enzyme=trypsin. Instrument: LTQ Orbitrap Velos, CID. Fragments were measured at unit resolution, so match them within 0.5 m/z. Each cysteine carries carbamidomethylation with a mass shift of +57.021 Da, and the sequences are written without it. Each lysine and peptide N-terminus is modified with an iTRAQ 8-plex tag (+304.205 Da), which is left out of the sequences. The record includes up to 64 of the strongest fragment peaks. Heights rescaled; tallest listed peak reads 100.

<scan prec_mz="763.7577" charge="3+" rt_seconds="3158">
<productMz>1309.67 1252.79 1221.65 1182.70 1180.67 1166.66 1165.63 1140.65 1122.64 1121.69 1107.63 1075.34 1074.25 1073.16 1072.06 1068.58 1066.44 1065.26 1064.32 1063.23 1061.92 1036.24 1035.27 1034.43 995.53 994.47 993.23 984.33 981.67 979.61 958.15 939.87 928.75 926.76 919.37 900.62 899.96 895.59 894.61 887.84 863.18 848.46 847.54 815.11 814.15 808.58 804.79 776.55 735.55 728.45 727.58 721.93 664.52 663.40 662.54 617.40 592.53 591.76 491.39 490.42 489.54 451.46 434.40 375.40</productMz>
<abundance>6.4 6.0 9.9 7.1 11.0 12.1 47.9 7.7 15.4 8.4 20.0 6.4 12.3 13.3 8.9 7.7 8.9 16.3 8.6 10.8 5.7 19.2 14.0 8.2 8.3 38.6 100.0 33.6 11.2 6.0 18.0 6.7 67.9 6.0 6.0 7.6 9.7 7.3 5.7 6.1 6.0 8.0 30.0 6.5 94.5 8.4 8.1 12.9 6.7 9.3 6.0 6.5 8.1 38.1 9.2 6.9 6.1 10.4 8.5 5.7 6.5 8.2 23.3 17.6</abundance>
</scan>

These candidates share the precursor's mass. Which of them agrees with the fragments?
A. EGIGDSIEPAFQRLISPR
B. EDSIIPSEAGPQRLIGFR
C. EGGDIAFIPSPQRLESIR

(C)

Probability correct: 99%
Peaks accounted for: 375.40 (y3), 434.40 (b1), 451.46 (y7 2+), 491.39 (b2), 591.76 (y10 2+), 617.40 (y5), 663.40 (b4), 664.52 (b4 isotope), 721.93 (y12 2+), 776.55 (b5), 814.15 (y14 2+), 847.54 (b6), 848.46 (b6 isotope), 899.96 (y16 2+), 928.75 (y17 2+), 958.15 (b15 2+), 981.67 (y8-NH3), 1107.63 (b8), 1182.70 (y10)